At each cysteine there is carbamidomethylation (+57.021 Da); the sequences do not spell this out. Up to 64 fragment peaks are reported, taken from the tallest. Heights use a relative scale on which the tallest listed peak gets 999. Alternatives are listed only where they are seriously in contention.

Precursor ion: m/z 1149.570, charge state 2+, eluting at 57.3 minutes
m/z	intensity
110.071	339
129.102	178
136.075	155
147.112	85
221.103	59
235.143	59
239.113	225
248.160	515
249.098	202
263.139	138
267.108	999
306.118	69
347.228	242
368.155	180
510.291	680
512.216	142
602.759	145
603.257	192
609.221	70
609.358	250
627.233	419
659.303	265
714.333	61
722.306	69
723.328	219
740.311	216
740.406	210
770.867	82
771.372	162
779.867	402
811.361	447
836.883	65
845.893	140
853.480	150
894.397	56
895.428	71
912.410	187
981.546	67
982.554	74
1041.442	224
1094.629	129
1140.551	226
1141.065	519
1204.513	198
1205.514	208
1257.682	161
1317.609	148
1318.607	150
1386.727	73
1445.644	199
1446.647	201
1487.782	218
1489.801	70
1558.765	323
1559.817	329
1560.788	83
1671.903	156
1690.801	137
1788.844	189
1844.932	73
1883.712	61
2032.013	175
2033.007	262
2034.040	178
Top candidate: HETSGDLATEYLQLMVYVTK, 99%
Modified residues: none | Calculated monoisotopic mass: 2297.1249 Da | Matched intensity: 90% | Protein match: Tumor necrosis factor ligand superfamily member 11 (TNFSF11, O14788) | Residues: 225-244 | Protein's organism: Homo sapiens | Stretches of unproven order: H1-E2, S4-G5
Peak annotations:
147.112 → y1
248.160 → y2
347.228 → y3
510.291 → y4
609.358 → y5
740.406 → y6
853.480 → y7
981.546 → y8
1094.629 → y9
1257.682 → y10
1386.727 → y11
1487.782 → y12
1671.903 → y14
2032.013 → y18
267.108 → b2
368.155 → b3
512.216 → b5
627.233 → b6
740.311 → b7
811.361 → b8
912.410 → b9
1041.442 → b10
1204.513 → b11
602.759 → b11^2
1317.609 → b12
659.303 → b12^2
1445.644 → b13
723.328 → b13^2
1558.765 → b14
779.867 → b14^2
1788.844 → b16
129.102 → y1-H2O
249.098 → b2-H2O
609.221 → b6-H2O
722.306 → b7-H2O
894.397 → b9-H2O
714.333 → b13-H2O^2
770.867 → b14-H2O^2
771.372 → b14-NH3^2
836.883 → b15-NH3^2
239.113 → a2
1140.551 → p-H2O^2
1141.065 → p-NH3^2
235.143 → int(VY-CO)
263.139 → int(VY)
110.071 → imm. H
136.075 → imm. Y
603.257 → b11^2 13C
982.554 → y8 13C
1205.514 → b11 13C
1318.607 → b12 13C
1446.647 → b13 13C
2033.007 → y18 13C

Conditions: Derived from Homo sapiens. The technique used to fragment the peptides was HCD.